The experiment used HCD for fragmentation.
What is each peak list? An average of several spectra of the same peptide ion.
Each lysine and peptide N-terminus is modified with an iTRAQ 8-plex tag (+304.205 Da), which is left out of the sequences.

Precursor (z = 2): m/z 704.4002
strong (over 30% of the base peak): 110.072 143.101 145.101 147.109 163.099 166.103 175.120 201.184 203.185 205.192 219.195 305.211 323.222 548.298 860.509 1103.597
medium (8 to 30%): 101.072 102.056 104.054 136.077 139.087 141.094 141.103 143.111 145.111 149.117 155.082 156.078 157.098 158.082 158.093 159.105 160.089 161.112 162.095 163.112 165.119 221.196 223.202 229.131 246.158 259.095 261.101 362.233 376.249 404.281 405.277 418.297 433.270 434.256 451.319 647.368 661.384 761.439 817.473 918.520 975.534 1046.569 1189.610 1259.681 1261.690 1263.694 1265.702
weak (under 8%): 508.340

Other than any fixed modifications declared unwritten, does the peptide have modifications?
No, none to report.

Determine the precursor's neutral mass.
Using (m/z − 1.00728) × 2, the mass is 1406.786 Da.

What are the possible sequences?
#1 GADVGITMIAR (prob. 99%)

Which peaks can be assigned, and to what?
M immonium = 104.05 | y1-NH3 = 158.09 | y1 = 175.12 | y2-NH3 = 229.13 | y2 = 246.16 | whole tag = 305.21 | b1 = 362.23 | a2 = 405.28 | b2 = 433.27 | b3 = 548.30 | b4 = 647.37 | y7 = 761.44 | b6 = 817.47 | y8 = 860.51 | b7 = 918.52 | y9 = 975.53 | y10 = 1046.57

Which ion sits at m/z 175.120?
At m/z 175.120: y1, corresponding to the last residue (R), charge 1+.

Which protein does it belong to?
NADH-quinone oxidoreductase subunit G (nuoG, P33602), residues 524 to 534.

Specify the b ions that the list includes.
b1, b2, b3, b4, b6 and b7.